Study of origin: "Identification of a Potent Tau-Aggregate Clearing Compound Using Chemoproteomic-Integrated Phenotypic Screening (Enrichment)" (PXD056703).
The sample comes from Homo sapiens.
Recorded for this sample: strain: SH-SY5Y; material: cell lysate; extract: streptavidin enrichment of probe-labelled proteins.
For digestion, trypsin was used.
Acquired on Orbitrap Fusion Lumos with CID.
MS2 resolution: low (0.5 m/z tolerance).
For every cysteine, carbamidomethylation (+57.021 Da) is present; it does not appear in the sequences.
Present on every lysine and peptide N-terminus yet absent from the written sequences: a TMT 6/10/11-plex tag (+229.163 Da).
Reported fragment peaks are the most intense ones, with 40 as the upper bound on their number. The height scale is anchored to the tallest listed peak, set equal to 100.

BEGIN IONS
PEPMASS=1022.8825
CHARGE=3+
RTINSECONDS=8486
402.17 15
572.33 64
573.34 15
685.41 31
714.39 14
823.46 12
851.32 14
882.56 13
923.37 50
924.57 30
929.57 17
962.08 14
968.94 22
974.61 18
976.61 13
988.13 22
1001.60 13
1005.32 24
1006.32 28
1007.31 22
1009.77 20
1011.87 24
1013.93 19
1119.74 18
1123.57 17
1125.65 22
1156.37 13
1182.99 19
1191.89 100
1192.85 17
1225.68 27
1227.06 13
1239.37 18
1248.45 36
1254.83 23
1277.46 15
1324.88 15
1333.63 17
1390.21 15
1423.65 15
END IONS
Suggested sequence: AVSPLLLTTTNSSEGLSM[+15.9949]GNYIGLINR [highly likely]
Formula: C130[13C]4H225N34[15N]O44S
Intensity explained: 48%
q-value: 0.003
Residues the ladder does not order: A1-L7, T10-E14, L16-Y21, G23-L24, N26-R27
Assignments: y3 = 402.17, y5 = 572.33, y5 13C = 573.34, y6 = 685.41, b15^2 = 851.32, b7 = 923.37, b7 13C = 924.57, y9-18 = 1001.60, b9 = 1125.65, b21^2 = 1191.89, b22-18^2 = 1239.37, b22^2 = 1248.45, b25^2 = 1390.21, y13 = 1423.65